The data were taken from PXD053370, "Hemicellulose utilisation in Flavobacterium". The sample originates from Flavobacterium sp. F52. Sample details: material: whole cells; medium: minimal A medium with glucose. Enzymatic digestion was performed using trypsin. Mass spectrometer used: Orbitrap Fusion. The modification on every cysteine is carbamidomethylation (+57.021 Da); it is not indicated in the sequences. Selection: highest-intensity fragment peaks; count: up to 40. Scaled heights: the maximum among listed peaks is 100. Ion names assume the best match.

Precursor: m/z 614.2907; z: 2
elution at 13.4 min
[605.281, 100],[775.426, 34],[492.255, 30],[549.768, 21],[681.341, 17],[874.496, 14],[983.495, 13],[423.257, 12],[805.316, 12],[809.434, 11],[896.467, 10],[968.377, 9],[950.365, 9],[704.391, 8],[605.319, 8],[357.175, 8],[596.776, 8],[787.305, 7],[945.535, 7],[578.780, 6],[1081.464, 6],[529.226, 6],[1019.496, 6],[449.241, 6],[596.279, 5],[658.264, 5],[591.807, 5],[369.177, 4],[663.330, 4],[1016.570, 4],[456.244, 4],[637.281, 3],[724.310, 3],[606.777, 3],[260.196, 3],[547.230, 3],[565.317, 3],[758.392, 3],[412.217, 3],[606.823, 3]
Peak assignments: 260.196: y2 +LK; 423.257: y3 +Y; 681.341: y5 +EE; 809.434: y6 +K; 896.467: y7 +S; 983.495: y8 +S; 492.255: y8 2+; 549.768: y9 2+ +D; 547.230: b5; 805.316: b7 +EE; 968.377: b8 +Y; 1081.464: b9 +L; 663.330: y5-H2O; 529.226: b5-H2O; 658.264: b6-H2O; 787.305: b7-H2O; 950.365: b8-H2O; 605.281: precursor-H2O 2+
Candidate: EDSSKEEYLK 99%
Modified residues: none | Molecular formula: C52H82N12O22 | Monoisotopic mass: 1226.5667 Da | Explained intensity: 65% | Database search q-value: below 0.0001 | Order not shown by the fragments: none